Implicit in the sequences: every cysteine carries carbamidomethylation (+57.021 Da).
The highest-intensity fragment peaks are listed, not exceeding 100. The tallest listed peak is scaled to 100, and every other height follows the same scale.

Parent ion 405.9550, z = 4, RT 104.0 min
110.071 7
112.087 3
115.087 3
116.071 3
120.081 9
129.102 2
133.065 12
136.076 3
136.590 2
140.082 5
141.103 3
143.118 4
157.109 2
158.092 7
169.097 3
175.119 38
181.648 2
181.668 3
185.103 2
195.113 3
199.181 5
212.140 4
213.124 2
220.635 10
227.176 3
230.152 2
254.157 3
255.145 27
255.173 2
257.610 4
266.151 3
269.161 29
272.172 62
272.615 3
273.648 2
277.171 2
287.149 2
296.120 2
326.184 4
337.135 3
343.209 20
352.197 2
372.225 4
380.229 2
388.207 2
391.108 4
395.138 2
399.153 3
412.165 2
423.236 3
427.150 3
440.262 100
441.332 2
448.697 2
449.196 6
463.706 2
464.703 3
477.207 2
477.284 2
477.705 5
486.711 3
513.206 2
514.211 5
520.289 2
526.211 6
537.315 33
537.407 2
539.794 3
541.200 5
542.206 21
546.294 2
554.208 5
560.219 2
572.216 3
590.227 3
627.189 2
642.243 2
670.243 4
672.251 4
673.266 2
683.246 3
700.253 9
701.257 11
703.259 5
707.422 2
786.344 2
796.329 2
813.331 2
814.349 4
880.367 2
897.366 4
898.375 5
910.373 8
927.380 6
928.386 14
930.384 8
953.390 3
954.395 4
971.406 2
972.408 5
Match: LLGSFELTGIPPAPR plus an iron(III) ion in place of three protons (+52.911 Da), site not determined
Probability: 0.90
Protein match: Chaperone protein DnaK (dnaK, P9WMJ9) | Protein positions: 427-441 | Precursor neutral mass: 1619.791 Da
Fragment ions: 112.087 imm(R-17) | 120.081 imm(F) | 136.590 y2^2 | 141.103 internal PA-28 | 157.109 y1-18 | 158.092 y1-17 | 169.097 internal PA | 175.119 y1 | 195.113 internal PP | 199.181 a2 | 220.635 y4^2 | 227.176 b2 | 255.145 y2-17 | 266.151 internal PPA | 269.161 y5^2 | 272.172 y2 | 326.184 y3-17 | 343.209 y3 | 423.236 y4-17 | 440.262 y4 | 520.289 y5-17 | 537.315 y5 | 700.253 b6 | 707.422 y7 | 813.331 b7 | 953.390 b9-18 | 971.406 b9

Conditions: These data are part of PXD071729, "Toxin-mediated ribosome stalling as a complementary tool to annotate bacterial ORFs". The analysed material came from Mycobacterium tuberculosis H37Rv. Cleaved with trypsin. Acquisition was done on Orbitrap Eclipse.